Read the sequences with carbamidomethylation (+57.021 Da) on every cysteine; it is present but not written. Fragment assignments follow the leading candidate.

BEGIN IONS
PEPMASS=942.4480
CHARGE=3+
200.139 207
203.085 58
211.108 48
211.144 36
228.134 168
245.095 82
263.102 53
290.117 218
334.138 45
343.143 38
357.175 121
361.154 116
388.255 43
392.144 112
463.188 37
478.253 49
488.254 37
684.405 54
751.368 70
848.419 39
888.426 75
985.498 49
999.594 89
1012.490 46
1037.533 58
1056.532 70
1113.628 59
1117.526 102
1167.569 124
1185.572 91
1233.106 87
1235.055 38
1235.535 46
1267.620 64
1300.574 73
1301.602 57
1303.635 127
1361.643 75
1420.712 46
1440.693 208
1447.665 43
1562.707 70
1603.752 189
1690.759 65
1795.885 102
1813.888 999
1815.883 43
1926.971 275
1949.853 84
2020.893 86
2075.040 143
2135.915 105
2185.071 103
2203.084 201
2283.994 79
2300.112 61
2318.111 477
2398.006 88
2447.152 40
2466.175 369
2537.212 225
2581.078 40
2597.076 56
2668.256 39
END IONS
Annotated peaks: 478.253 y4; 751.368 y6 +CL; 888.426 y7 +H; 1117.526 y9 +TQ; 1303.635 y11 +SV; 1440.693 y12 +H; 1603.752 y13 +Y; 1813.888 y15 +PI; 1926.971 y16 +L; 1037.533 y17^2 +F; 2203.084 y18 +E; 2318.111 y19 +D; 1233.106 y20^2 +F; 290.117 b3 +SAM; 361.154 b4 +A; 1795.885 y15-H2O; 2185.071 y18-H2O; 2300.112 y19-H2O; 2447.152 y20-H2O; 343.143 b4-H2O; 203.085 internal-AM; 211.144 internal-LP; 263.102 internal-FD; 334.138 internal-AFD; 392.144 internal-FDE
Candidate: SAMAFDEFLPIYHSVTQHCLTTEK (99%)
Monoisotopic mass: 2824.3200 Da | Precursor mass error: +0.8 ppm | Share of listed intensity explained: 54% | Source protein: EF-hand domain-containing protein (NEMVEDRAFT_v1g106088, A7S688) | Taxon: Nematostella vectensis | Order taken from the database: S1-M3, P10-I11, S14-V15, T16-Q17, C19-L20, T21-K24

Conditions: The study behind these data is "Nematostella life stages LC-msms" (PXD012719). The sample originates from Nematostella vectensis. Eggs dejellied with cysteine; lysis in 8 M urea/ammonium bicarbonate, DTT/iodoacetamide, trypsin digestion, C18 StageTip desalting; nanoUHPLC 180-min gradient on 50 cm PepMap C18, Q Exactive Plus, data-dependent top-15 HCD. The protease here was trypsin. These are deconvoluted peaks, so an ion of higher charge, the precursor included, can appear at its 1+ m/z.